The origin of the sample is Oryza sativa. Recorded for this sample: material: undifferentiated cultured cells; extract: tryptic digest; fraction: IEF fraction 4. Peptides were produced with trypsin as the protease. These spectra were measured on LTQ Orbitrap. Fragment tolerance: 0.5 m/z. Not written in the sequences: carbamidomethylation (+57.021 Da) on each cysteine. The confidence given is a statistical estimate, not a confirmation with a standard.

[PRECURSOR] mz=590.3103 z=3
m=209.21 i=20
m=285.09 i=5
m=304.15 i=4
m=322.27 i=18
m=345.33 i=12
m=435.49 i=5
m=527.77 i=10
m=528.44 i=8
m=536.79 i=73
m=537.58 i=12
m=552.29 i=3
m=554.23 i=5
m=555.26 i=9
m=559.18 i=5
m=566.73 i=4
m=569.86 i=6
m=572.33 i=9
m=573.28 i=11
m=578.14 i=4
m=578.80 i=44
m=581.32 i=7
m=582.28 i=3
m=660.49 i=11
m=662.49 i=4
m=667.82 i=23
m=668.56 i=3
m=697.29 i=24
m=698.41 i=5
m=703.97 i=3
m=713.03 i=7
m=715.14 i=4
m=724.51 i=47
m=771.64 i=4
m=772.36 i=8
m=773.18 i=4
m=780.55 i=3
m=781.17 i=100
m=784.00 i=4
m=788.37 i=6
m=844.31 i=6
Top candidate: AHLLFDFHQTVDGLR
Probability: 0.99
Other contenders: none found
Modifications: none | Elemental formula: C81H121N23O22 | Precursor error: +1.9 ppm | Species: Oryza sativa
Peak labels: 781.17 -> y13^2; 536.79 -> y9^2; 724.51 -> y12^2; 697.29 -> b6; 667.82 -> y11^2; 209.21 -> b2; 322.27 -> b3; 345.33 -> y3; 660.49 -> y6; 527.77 -> y9-H2O^2; 555.26 -> b9^2; 713.03 -> b12^2; 788.37 -> y7; 844.31 -> b7; 435.49 -> b4; 698.41 -> b6+i